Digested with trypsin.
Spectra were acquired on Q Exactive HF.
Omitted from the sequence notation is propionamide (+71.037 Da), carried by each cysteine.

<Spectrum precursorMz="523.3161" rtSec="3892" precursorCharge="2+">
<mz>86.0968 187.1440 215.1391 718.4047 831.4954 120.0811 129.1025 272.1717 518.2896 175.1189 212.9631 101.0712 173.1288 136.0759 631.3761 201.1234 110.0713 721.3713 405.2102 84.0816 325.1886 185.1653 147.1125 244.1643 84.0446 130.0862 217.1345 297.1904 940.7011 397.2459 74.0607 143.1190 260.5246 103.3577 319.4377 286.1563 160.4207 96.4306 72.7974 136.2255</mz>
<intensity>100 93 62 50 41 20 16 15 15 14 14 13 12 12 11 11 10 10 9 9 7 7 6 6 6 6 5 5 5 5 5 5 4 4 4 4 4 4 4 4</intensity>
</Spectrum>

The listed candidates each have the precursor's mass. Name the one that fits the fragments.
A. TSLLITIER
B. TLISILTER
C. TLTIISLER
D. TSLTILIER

Option B. Matching b and y ions: 3 for A, 7 for B, 3 for C and 1 for D.

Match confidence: 0.99
Explained peaks: 86.0968 is immonium L/I, 187.1440 is a2, 215.1391 is b2, 718.4047 is y6, 831.4954 is y7, 518.2896 is y4, 175.1189 is y1, 173.1288 is int(IS-CO), 631.3761 is y5, 201.1234 is int(IS), 405.2102 is y3, 84.0446 is immonium E-H2O, 397.2459 is b4-H2O, 74.0607 is a1, 286.1563 is y2-H2O